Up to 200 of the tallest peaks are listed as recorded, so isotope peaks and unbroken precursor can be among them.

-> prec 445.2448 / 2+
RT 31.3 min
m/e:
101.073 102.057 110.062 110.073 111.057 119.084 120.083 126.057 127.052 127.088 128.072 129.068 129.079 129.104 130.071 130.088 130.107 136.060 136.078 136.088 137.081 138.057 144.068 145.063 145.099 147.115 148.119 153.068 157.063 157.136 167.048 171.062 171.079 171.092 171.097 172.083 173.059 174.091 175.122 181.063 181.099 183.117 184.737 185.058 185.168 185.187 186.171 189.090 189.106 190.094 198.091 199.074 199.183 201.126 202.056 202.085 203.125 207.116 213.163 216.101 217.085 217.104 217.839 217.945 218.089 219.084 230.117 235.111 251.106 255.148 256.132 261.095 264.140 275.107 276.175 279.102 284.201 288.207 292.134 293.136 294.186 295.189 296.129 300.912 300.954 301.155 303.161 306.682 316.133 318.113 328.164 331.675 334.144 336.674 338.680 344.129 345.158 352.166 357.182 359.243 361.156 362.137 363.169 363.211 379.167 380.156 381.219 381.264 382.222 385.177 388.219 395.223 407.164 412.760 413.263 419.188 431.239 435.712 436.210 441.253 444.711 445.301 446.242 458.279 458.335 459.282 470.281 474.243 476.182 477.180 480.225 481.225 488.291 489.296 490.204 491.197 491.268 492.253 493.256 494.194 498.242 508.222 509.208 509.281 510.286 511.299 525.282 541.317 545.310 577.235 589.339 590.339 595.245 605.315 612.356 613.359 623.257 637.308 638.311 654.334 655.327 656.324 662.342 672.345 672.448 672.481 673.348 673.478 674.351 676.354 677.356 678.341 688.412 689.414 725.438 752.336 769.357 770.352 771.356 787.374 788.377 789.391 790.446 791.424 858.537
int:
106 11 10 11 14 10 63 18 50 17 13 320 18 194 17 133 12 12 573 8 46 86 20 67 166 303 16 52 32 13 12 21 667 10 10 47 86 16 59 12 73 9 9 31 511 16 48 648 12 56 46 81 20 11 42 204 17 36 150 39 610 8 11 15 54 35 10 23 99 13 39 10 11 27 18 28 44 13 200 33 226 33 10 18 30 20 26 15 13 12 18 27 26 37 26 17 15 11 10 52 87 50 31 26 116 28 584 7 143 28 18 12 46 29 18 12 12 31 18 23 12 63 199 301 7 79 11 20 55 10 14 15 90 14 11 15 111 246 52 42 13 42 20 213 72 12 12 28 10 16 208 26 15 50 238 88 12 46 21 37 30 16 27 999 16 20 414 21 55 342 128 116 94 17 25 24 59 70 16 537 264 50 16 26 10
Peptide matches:
1. SNVTEAIR, probability 90%
Calculated mass: 888.4665 Da
Explained intensity: 6%
Cleavages seen: 6 of 7
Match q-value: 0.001
Species: Brochothrix thermosphacta
Measured neutral mass: 888.475 Da
Order taken from the database: S1-N2
Ions assigned:
immonium E 102.06
a2 174.09
y1 175.12
b2-NH3 185.06
b2 202.09
y2 288.21
b3 301.16
y3 359.24
b4-NH3 385.18
y4-H2O 470.28
y4 488.29
y4 isotope 489.30
y5 589.34
y5 isotope 590.34
y6 688.41
y6 isotope 689.41

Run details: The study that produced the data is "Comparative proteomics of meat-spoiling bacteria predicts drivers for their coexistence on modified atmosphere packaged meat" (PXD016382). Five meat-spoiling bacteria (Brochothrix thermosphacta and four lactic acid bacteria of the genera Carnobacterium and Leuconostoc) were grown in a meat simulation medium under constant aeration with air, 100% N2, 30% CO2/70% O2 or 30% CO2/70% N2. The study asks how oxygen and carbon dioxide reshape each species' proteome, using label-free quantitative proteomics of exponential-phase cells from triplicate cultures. Sample conditions: material: bacterial cells; medium: meat simulation medium; time: exponential growth phase. Cleavage enzyme: trypsin. Instrument and fragmentation method: Q Exactive HF-X, HCD.